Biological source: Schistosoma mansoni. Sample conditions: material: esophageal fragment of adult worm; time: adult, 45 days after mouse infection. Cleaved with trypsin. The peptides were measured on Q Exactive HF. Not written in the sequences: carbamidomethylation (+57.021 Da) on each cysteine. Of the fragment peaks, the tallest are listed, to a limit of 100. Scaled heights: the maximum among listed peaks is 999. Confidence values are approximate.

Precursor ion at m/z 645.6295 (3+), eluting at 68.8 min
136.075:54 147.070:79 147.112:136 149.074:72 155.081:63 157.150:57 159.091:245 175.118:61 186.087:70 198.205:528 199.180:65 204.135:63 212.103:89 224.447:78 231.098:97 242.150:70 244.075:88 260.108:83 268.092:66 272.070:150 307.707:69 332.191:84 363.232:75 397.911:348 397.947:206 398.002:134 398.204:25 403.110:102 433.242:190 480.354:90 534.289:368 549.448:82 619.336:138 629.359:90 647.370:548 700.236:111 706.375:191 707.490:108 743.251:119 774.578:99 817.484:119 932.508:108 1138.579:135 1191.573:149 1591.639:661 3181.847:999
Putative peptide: [Gln->pyro-Glu]-QCMQTEEIDGILTTQGK [0.99]
Modifications: cyclisation to pyroglutamate on the N-terminus; Elemental formula: C79H131N21O31S2; Calculated mass: 1933.8761 Da; Precursor mass error: -4.9 ppm; Matched intensity: 29%; Backbone bonds with an ion: 10 of 16; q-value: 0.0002; Order taken from the database: Q1-C2, Q4-I8, G10-I11
Peak identities: y6 at 647.37 | y5 at 534.29 | y4 at 433.24 | b2 at 272.07 | y1 at 147.11 | y8 at 817.48 | b6-H2O at 743.25 | y9 at 932.51 | b3 at 403.11 | y6-H2O at 629.36 | a2 at 244.08 | y3 at 332.19 | y2 at 204.14